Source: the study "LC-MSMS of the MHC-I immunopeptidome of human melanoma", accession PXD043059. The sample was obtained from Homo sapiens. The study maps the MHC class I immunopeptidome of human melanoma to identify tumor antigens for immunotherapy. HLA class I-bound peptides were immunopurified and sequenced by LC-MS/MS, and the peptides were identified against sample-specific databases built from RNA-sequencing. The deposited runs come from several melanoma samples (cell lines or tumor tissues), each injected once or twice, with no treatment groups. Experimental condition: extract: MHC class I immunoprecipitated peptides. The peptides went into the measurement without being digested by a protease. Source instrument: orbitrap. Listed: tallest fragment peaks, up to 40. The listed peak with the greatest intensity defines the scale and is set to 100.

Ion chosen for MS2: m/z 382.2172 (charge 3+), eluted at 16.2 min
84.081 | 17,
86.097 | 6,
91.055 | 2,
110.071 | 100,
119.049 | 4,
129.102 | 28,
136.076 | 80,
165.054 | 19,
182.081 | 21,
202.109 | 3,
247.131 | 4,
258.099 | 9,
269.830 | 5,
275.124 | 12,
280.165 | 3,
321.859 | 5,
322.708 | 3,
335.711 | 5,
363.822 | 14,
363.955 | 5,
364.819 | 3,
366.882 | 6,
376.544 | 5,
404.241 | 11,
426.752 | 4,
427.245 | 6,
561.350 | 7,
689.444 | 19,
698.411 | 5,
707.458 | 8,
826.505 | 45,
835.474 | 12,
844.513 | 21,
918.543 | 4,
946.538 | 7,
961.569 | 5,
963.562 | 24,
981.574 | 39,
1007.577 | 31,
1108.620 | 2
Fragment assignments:
110.07 → imm(H)
136.08 → imm(Y)
1007.58 → y7
963.56 → b7
182.08 → y1
84.08 → imm(K-NH3)
835.47 → b6
275.12 → b2
561.35 → internal KRIY
946.54 → b7-NH3
427.25 → y6-NH3^2
86.10 → imm(L/I)
376.54 → prec-NH3^3
247.13 → a2
280.17 → b4^2
Ranked matches:
  HHKRIYKY - very strong
Mods: none | Calculated monoisotopic mass: 1143.6301 Da | Mass error: -0.3 ppm | Bonds covered: 5 of 7 | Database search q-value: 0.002 | Organism: Homo sapiens | Observed mass: 1143.630 Da | Residues whose order the peaks leave open: K3-R4, I5-Y6